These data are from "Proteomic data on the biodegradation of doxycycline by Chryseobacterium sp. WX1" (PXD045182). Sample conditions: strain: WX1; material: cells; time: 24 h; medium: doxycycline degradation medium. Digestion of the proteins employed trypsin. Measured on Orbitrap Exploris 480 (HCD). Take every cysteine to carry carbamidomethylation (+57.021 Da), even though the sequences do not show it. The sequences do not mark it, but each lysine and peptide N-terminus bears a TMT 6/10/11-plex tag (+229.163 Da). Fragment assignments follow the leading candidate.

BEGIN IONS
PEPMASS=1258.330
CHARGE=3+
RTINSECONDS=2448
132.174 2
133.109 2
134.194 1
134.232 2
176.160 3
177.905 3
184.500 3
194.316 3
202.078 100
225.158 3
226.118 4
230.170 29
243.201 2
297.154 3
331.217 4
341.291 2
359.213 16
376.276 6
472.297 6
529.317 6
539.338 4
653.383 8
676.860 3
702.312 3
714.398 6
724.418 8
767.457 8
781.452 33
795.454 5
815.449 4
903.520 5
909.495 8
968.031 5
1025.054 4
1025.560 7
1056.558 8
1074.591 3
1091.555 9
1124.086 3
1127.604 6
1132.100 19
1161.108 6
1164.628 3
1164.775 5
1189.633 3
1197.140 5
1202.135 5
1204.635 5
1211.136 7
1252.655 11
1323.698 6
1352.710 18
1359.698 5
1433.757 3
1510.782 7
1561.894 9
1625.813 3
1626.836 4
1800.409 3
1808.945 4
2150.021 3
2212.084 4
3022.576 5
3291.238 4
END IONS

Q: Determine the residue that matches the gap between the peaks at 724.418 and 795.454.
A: Difference 71.036, in line with alanine (A) (residue mass 71.037).

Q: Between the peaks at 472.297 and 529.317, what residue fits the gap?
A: The residue matching the gap of 57.020 is glycine (G), residue mass 57.021.

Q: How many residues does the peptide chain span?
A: 28 residues in total.

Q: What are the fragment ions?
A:
- 226.118: int PQ
- 230.170: cleaved tag
- 297.154: int PQA
- 331.217: a1
- 359.213: b1
- 376.276: y1
- 472.297: b2
- 529.317: b3
- 539.338: y2
- 653.383: y3
- 676.860: y10^2
- 702.312: int PFENVD
- 714.398: b5
- 724.418: y4
- 781.452: b10^2
- 795.454: y5
- 815.449: b6
- 903.520: b12^2
- 909.495: y6
- 968.031: b13^2
- 1025.054: b14^2
- 1025.560: b14^2 13C
- 1056.558: y7
- 1074.591: b15^2
- 1091.555: b8
- 1127.604: y8
- 1132.100: b16^2
- 1202.135: b18-H2O^2
- 1204.635: b9
- 1211.136: b18^2
- 1252.655: p-NH3^3
- 1323.698: b20^2
- 1352.710: y10
- 1510.782: y12
- 1561.894: b10
- 1625.813: y13
- 2212.084: y18

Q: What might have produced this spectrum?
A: EIGANTFELKPFENVDGTPQAFNAANYK (confidence 99%)